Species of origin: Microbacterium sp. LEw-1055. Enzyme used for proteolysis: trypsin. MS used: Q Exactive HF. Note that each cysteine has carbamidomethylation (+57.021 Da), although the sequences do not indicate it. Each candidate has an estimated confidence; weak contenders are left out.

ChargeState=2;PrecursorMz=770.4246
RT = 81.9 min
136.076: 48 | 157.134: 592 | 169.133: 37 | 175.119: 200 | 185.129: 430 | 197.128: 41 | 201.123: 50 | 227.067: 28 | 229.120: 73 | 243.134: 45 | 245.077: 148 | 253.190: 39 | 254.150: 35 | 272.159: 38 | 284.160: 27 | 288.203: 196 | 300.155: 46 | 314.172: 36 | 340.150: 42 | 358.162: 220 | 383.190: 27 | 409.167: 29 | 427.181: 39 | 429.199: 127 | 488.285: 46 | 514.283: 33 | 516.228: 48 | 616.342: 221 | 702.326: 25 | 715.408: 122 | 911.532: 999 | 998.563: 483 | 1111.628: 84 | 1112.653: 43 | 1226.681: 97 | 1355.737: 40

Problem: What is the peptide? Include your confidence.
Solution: ALEDLSPVVGAAEIR, secure

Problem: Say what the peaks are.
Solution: y9 911.532, a2 157.134, y10 998.563, b2 185.129, y6 616.342, int LED 358.162, y1 175.119, y2 288.203, int ED 245.077, b4 429.199, y7 715.408, y12 1226.681, int DL 229.120, int LS 201.123, y4 488.285, int LE 243.134, int LED-H2O 340.150, int PV 197.128, y13 1355.737, int PV-CO 169.133, b3 314.172, int ED-H2O 227.067, int SPV 284.160